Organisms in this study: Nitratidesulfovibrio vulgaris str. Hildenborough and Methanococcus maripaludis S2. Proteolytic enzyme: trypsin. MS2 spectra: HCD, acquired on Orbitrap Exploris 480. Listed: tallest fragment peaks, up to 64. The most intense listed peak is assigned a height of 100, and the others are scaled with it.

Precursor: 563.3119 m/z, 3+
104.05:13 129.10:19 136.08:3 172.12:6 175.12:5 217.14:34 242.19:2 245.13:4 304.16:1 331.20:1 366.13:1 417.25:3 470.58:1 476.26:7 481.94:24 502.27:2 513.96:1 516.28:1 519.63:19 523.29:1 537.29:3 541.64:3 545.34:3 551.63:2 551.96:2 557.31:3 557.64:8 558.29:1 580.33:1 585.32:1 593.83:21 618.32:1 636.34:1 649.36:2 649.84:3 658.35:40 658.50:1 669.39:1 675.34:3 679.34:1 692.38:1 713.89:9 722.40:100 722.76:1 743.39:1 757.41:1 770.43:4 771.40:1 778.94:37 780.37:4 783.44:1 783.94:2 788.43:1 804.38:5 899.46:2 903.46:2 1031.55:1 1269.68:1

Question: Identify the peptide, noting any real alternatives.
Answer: MLKELRENEKIER
Reliability: very strong

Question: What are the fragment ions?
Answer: 175.12 [y1], 304.16 [y2], 417.25 [y3], 545.34 [y4], 788.43 [y6], 537.29 [y8++], 593.83 [y9++], 658.35 [y10++], 722.40 [y11++], 481.94 [y11+++], 778.94 [y12++], 519.63 [y12+++], 245.13 [b2], 502.27 [b4], 636.34 [b10++], 757.41 [b12++], 771.40 [y6-NH3], 899.46 [y7-H2O], 585.32 [y9-NH3++], 649.84 [y10-NH3++], 713.89 [y11-NH3++], 217.14 [a2], 557.31 [parent-H2O+++], 557.64 [parent-NH3+++], 242.19 [LK internal], 104.05 [Imm-M]
Another precursor seems to contribute: KSDYYKVEGNTVER [z=3] - 618.32 [y5], 804.38 [y7], 903.46 [y8], 1031.55 [y9]